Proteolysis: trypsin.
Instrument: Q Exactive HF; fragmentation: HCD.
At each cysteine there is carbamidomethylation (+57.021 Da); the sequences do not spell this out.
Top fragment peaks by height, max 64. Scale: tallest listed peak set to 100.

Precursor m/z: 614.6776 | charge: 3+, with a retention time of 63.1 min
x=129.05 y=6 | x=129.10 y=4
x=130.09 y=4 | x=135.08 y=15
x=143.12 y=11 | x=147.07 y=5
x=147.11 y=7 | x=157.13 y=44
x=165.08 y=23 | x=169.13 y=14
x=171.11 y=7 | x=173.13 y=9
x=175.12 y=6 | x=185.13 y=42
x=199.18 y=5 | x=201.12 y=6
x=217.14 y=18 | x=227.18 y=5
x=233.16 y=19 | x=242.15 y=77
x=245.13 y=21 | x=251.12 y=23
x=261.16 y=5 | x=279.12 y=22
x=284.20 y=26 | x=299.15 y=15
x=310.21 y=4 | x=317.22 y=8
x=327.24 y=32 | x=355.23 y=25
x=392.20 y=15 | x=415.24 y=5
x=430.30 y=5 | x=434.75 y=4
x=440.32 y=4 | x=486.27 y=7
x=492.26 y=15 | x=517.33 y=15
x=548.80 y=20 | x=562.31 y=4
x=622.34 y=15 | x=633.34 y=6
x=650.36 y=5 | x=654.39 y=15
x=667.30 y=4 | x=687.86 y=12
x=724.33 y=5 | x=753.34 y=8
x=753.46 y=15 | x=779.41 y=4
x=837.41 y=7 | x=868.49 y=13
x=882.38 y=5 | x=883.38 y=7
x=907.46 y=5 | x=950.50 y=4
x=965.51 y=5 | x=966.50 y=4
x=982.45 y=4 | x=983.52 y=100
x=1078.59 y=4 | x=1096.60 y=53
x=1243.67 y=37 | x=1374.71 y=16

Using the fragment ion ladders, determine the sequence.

The precursor at m/z 614.6776 with charge 3+ has a neutral mass of 1841.011 Da.

The y series is read from the C-terminus and starts from water plus a proton (19.018):
y1 147.11: +128.09 = K
y3 317.22: +170.11 = possibly A + V, or G + L/I (order not shown)
y4 430.30: +113.08 = L/I
y5 517.33: +87.03 = S
y6 654.39: +137.06 = H
y7 753.46: +99.07 = V
y8 868.49: +115.03 = D
y9 983.52: +115.03 = possibly D
y10 1096.60: +113.08 = L/I
y11 1243.67: +147.07 = F
y12 1374.71: +131.04 = M
Gap between the last y ion and the whole peptide (MH+): 467.31 = residues not identified by this step

From the N-terminus, the b series, with one proton (1.007) as its origin:
b2 185.13: +184.12 = possibly A + L/I (order not shown)
b3 242.15: +57.02 = G
b4 355.23: +113.08 = L/I

The complement of y 1374.71 lies 113.09 from b 355.23: L/I

These steps get as far as <gap 184.12>GLLMFL<gap 115.03>DVHSL<gap 170.11>K, leaving the gaps open. Leu and Ile weigh the same, so both are written L.

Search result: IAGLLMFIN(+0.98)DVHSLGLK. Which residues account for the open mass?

IA accounts for the 184.12 gap (calc. 184.121).
N(+0.98) accounts for the 115.03 gap (calc. 115.027).
GL accounts for the 170.11 gap (calc. 170.106).
Its calculated mass is 1841.012 Da, and the precursor gives 1841.011.

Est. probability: 99%
What each peak is:
| m/z | ion |
|---|---|
| 147.11 | y1 |
| 317.22 | y3 |
| 430.30 | y4 |
| 517.33 | y5 |
| 654.39 | y6 |
| 753.46 | y7 |
| 868.49 | y8 |
| 434.75 | y8^2+ |
| 983.52 | y9 |
| 492.26 | y9^2+ |
| 1096.60 | y10 |
| 548.80 | y10^2+ |
| 1243.67 | y11 |
| 622.34 | y11^2+ |
| 1374.71 | y12 |
| 687.86 | y12^2+ |
| 185.13 | b2 |
| 242.15 | b3 |
| 355.23 | b4 |
| 129.10 | y1-18 |
| 130.09 | y1-17 |
| 965.51 | y9-18 |
| 1078.59 | y10-18 |
| 157.13 | a2 |
| 327.24 | a4 |
| 143.12 | internal GL-28 |
| 171.11 | internal GL |
| 173.13 | internal SL-28 |
| 199.18 | internal LL-28 |
| 201.12 | internal SL |
| 217.14 | internal LM-28 |
| 227.18 | internal LL |
| 233.16 | internal FI-28 |
| 245.13 | internal LM |
| 251.12 | internal MF-28 |
| 261.16 | internal FI |
| 279.12 | internal MF |
| 284.20 | internal GLL |
| 392.20 | internal LMF |
| 415.24 | internal GLLM |